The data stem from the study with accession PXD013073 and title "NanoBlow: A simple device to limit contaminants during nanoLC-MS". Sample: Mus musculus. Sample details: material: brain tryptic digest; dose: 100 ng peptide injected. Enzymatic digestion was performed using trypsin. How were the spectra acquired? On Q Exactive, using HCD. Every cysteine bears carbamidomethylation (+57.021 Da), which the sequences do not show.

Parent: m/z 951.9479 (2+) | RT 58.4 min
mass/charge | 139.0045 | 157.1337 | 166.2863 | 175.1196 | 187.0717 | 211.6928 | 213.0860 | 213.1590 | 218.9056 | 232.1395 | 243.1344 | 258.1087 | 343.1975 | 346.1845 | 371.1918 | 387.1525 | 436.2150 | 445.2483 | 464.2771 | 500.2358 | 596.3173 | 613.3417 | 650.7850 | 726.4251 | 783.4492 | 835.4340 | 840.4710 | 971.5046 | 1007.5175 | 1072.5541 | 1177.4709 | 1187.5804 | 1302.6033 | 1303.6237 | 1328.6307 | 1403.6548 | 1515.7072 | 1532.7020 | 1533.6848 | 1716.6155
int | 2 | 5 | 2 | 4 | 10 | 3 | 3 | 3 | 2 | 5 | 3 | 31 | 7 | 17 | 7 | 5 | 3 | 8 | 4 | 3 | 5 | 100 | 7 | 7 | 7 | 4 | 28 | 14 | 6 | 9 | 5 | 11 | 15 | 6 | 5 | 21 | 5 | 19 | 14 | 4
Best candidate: GEAIETDDTMGGIPAVNGR [99%]
Calculated mass: 1901.8789 Da; Share of listed intensity explained: 80%; Cleavages seen: 16 of 18; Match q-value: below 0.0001; Source protein: Phosphatidylinositol 4-phosphate 5-kinase type-1 gamma (Pip5k1c, O70161); Taxon: Mus musculus; Precursor neutral mass: 1901.881 Da
Peak annotations:
  175.1196 y1
  232.1395 y2
  346.1845 y3
  445.2483 y4
  613.3417 y6
  726.4251 y7
  783.4492 y8
  840.4710 y9
  971.5046 y10
  1072.5541 y11
  1187.5804 y12
  1302.6033 y13
  1403.6548 y14
  1532.7020 y15
  187.0717 b2
  258.1087 b3
  371.1918 b4
  500.2358 b5
  1177.4709 b12
  596.3173 y6-NH3
  343.1975 a4
  243.1344 int. IE